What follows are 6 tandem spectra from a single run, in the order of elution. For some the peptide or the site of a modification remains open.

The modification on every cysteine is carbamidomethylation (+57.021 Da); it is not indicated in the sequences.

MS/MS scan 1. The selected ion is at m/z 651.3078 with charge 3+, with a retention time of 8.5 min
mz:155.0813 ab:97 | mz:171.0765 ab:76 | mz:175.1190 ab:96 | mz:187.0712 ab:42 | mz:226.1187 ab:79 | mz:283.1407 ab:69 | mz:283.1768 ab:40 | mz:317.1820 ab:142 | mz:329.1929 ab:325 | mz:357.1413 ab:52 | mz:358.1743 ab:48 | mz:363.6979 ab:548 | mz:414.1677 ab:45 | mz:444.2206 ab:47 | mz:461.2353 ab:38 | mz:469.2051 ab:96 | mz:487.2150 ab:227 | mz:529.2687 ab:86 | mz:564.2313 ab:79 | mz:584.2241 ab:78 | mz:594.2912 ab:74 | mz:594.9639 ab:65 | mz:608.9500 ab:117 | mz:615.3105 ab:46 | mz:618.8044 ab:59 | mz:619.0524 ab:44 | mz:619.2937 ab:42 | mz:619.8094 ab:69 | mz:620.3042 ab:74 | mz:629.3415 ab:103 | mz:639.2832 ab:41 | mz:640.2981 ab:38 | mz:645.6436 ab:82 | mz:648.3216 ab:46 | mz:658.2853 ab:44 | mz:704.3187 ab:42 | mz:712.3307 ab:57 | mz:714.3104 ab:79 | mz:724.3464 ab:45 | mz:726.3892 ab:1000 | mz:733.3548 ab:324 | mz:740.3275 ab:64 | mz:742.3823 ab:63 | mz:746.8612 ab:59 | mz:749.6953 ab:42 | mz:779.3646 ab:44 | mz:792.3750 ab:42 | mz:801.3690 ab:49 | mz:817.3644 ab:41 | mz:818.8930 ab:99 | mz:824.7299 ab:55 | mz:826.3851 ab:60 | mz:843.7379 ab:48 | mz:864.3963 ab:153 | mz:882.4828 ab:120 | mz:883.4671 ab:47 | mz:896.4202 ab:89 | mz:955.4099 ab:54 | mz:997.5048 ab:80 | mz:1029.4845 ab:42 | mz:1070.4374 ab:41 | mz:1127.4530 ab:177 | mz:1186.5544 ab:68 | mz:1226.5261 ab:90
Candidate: GDKGEP(ox)GGP(ox)GADGVPGKDGPR - 75%
Explained peaks: int. PG 155.0813 | b4-17^2+ 171.0765 | y1 175.1190 | int. GE 187.0712 | b3-18 283.1407 | int. PGK 283.1768 | y3 329.1929 | int. GEP(ox)G 357.1413 | b4 358.1743 | y7^2+ 363.6979 | y4 444.2206 | b5-18 469.2051 | b5 487.2150 | b13^2+ 564.2313 | y13^2+ 619.8094 | y6 629.3415 | y14^2+ 648.3216 | b8 714.3104 | y16-18^2+ 724.3464 | y7 726.3892 | y16^2+ 733.3548 | y18^2+ 826.3851 | y9 882.4828 | b11 955.4099 | y10 997.5048 | b12 1070.4374 | b13 1127.4530 | b14 1226.5261

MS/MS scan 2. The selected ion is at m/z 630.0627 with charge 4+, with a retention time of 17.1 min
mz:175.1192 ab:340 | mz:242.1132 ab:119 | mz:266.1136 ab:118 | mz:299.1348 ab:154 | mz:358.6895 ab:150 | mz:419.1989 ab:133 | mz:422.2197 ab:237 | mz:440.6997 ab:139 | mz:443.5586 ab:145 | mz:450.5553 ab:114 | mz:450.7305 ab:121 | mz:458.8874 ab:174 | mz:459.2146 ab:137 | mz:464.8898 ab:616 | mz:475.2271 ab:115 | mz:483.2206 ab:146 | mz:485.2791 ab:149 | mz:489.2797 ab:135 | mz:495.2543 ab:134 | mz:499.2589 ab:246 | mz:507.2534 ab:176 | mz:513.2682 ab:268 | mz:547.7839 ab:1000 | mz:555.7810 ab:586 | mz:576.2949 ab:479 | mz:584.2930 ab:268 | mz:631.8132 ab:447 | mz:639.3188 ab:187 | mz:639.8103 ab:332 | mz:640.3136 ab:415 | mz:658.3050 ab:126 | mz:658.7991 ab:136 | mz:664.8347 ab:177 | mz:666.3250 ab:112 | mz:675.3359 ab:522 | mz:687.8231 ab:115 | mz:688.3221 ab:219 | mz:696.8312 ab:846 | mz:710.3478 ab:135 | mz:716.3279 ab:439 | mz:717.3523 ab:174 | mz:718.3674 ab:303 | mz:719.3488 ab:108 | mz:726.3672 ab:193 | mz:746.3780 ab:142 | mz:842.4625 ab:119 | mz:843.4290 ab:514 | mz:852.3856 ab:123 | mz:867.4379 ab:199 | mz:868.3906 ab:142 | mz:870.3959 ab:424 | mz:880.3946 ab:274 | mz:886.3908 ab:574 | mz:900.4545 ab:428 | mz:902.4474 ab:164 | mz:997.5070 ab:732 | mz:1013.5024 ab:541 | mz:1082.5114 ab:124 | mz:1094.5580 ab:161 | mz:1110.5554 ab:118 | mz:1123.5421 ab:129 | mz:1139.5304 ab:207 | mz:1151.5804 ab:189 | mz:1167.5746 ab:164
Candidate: GDTGAKGEP(ox)GPVGVQGPPGPAGEEGKR - 60%; or GDTGAKGEPGP(ox)VGVQGPPGPAGEEGKR - 10%
These differ only in where the modification sits.
Explained peaks (top candidate): y1 175.1192 | y8^2+ 422.2197 | y9^2+ 450.7305 | b11-18^2+ 483.2206 | y4 489.2797 | y10^2+ 499.2589 | y11^2+ 547.7839 | y12^2+ 576.2949 | y13-17^2+ 631.8132 | y6 675.3359 | a8 688.3221 | b8 716.3279 | y15^2+ 718.3674 | y7 746.3780 | y8 843.4290 | b10 886.3908 | y9 900.4545 | y10 997.5070 | b12 1082.5114 | y11 1094.5580 | b13 1139.5304 | y12 1151.5804

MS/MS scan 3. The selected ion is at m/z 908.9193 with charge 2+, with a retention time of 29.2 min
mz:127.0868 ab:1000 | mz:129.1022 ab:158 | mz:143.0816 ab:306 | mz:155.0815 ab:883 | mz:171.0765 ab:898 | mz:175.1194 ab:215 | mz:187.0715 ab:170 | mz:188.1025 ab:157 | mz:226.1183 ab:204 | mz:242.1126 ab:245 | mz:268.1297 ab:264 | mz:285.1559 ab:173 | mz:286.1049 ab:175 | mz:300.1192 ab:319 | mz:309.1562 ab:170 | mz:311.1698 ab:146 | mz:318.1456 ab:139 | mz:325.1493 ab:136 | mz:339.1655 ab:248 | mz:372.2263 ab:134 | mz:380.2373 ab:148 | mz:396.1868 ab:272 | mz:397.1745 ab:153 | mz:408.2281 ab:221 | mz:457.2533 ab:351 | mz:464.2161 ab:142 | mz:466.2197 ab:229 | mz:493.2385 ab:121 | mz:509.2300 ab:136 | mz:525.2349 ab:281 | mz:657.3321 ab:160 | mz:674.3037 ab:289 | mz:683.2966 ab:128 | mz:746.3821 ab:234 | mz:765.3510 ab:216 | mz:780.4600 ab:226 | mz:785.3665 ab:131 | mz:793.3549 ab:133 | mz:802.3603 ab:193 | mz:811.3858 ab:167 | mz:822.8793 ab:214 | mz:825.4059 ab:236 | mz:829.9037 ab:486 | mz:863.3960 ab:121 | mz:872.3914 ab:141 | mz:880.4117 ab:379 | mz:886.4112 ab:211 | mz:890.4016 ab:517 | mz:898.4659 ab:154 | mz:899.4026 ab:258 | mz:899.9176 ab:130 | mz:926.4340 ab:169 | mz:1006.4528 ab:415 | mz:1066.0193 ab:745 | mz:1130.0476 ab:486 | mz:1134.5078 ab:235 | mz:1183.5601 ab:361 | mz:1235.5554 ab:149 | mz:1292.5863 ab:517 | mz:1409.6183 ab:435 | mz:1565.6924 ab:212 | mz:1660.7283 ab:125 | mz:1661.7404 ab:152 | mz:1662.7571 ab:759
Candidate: GPPGVN(deam)GTQGFQGCPGQR isolated at M+2 - 90%
Explained peaks: a2 127.0868 | b2 155.0815 | y1 175.1194 | b4 309.1562 | b5 408.2281 | y4 457.2533 | y6 674.3037 | y7 802.3603 | p-17^2+ 899.4026 | y9 1006.4528 | y10 1134.5078 | y11 1235.5554 | y12 1292.5863 | y16 1660.7283 | y16 M+1 1661.7404 | y16 M+2 1662.7571

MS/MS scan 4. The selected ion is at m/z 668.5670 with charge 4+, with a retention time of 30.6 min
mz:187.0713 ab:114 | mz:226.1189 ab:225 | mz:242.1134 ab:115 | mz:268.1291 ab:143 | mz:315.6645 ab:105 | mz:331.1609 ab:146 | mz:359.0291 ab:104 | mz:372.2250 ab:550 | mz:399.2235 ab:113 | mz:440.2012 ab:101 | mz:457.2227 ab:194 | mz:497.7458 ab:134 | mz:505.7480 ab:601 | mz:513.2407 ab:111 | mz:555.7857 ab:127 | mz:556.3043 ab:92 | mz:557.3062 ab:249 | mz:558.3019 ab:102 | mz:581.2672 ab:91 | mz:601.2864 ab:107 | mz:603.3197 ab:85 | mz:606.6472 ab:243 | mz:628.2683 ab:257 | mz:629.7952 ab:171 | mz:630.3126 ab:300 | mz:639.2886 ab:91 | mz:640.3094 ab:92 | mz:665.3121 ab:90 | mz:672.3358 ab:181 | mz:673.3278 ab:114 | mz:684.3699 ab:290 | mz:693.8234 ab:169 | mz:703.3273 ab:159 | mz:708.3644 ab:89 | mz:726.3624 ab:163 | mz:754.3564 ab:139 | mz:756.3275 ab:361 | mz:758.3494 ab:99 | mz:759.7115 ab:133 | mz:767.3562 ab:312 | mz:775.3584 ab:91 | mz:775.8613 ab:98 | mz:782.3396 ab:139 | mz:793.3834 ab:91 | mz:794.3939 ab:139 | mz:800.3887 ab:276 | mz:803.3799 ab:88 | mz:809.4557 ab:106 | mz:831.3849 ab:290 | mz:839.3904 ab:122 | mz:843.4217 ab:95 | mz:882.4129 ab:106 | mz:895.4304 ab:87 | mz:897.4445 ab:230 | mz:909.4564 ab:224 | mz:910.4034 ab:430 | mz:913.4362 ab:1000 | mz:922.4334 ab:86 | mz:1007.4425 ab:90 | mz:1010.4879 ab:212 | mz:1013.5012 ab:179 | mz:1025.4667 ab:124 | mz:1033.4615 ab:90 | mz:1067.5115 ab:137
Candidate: GAP(ox)GDRGEPGPPGPAGFAGPP(ox)GADGQPGAK - 65%
Explained peaks: int. GE 187.0713 | int. QP 226.1189 | b3 242.1134 | int. GPP(ox) 268.1291 | y4 372.2250 | y10^2+ 457.2227 | y11^2+ 505.7480 | y6 557.3062 | b13^2+ 581.2672 | int. P(ox)GDRGE 628.2683 | b14^2+ 629.7952 | b15^2+ 665.3121 | y7 672.3358 | b16^2+ 693.8234 | b8 756.3275 | b17-18^2+ 758.3494 | b17^2+ 767.3562 | y18-17^2+ 775.8613 | y9 800.3887 | b19^2+ 831.3849 | y10-18 895.4304 | b10 910.4034 | y10 913.4362 | y11 1010.4879 | y12 1067.5115

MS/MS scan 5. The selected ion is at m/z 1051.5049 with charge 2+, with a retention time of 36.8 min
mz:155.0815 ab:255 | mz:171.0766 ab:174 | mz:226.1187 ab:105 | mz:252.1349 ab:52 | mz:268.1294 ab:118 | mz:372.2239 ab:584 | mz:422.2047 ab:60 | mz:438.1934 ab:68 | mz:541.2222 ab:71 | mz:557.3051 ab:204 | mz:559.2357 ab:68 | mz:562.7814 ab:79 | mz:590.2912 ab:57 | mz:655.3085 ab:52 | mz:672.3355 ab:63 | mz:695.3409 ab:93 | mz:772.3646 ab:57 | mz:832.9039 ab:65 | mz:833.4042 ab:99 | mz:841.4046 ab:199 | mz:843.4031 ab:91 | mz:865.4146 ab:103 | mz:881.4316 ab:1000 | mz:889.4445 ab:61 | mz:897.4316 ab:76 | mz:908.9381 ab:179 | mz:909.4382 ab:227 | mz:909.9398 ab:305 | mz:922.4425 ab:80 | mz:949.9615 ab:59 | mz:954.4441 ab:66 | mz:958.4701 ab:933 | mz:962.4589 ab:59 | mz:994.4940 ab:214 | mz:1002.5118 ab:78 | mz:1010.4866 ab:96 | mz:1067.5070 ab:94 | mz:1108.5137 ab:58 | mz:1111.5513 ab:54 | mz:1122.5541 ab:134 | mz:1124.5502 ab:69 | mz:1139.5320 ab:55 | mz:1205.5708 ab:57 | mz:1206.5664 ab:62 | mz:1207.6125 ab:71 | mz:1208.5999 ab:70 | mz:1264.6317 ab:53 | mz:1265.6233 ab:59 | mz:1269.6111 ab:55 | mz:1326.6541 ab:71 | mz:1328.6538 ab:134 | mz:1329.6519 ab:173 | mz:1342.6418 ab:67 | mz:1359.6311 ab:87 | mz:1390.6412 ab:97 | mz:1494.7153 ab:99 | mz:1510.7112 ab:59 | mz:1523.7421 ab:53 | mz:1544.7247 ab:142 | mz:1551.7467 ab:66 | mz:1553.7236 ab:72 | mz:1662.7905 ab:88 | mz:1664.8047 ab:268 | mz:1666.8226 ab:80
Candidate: GEPGPP(ox)GPAGFAGPPGADGQPGAK - 75%
Explained peaks: int. PG 155.0815 | int. P(ox)G 171.0766 | int. QP 226.1187 | int. PGP 252.1349 | int. GPP(ox) 268.1294 | y4 372.2239 | int. PGPP(ox)G 422.2047 | b5 438.1934 | y6 557.3051 | y7-17 655.3085 | y7 672.3355 | y19^2+ 832.9039 | y19^2+ M+1 833.4042 | y20^2+ 881.4316 | y10 897.4316 | y21^2+ 909.9398 | y22-17^2+ 949.9615 | y22^2+ 958.4701 | y11 994.4940 | b13 1108.5137 | y13 1122.5541 | b14 1205.5708 | b14 M+1 1206.5664 | y14 1269.6111 | y15 1326.6541 | b16 1359.6311 | y17 1494.7153 | y18 1551.7467 | y19 1664.8047

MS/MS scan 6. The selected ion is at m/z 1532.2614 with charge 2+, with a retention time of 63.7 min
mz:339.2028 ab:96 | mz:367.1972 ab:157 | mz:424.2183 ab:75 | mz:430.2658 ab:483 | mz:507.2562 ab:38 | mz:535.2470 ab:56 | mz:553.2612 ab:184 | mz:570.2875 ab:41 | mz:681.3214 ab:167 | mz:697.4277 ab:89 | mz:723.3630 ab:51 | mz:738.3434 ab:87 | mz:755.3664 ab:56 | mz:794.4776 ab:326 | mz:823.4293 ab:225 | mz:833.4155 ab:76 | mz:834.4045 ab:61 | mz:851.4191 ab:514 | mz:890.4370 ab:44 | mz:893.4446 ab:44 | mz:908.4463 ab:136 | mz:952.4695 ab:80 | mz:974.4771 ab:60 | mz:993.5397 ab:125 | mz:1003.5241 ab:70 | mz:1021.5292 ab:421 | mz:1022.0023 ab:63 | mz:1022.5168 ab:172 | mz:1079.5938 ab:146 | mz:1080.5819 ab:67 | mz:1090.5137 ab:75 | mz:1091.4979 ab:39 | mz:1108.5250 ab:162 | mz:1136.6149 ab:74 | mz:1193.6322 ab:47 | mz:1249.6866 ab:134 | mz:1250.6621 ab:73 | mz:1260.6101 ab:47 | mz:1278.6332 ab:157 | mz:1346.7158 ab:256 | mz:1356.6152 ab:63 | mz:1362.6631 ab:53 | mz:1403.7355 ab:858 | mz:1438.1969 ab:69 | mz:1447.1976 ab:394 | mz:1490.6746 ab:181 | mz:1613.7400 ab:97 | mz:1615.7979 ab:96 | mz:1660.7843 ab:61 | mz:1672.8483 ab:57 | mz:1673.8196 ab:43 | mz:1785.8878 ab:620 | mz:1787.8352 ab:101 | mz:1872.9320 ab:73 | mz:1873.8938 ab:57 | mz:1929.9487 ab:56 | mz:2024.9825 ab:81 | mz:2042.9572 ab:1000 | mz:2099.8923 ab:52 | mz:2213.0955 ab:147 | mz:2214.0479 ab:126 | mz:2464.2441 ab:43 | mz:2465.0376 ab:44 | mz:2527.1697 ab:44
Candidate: GIP(ox)GPVGEQGLP(ox)GSP(ox)GPDGPP(ox)GPMGPPGLP(ox)GLK - 60%
Explained peaks: int. P(ox)GPV 367.1972 | int. P(ox)GPVG 424.2183 | y4 430.2658 | int. P(ox)GPVGE 553.2612 | y7 697.4277 | b8 723.3630 | y8 794.4776 | a9 823.4293 | b9-18 833.4155 | b9-17 834.4045 | b9 851.4191 | b10-18 890.4370 | y19^2+ 893.4446 | b10 908.4463 | a11 993.5397 | b11-18 1003.5241 | b11 1021.5292 | y22^2+ 1022.0023 | y11 1079.5938 | y12 1136.6149 | b14-18 1260.6101 | b14 1278.6332 | y14 1346.7158 | y15 1403.7355 | y31-18^2+ 1438.1969 | y31^2+ 1447.1976 | y17 1615.7979 | b18 1660.7843 | y18 1672.8483 | y19 1785.8878 | y20 1872.9320 | y21 1929.9487 | y22-18 2024.9825 | y24 2213.0955

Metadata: The sample was obtained from Homo sapiens. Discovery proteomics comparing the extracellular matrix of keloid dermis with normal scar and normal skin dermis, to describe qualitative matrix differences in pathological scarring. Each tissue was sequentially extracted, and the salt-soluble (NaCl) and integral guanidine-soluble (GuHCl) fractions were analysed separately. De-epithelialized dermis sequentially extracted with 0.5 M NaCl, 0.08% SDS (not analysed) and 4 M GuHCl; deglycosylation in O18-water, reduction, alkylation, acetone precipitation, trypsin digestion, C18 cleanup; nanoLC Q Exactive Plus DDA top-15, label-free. Recorded for this sample: material: dermis (de-epithelialized skin); extract: 4 M guanidine hydrochloride (integral ECM fraction). Enzyme: trypsin.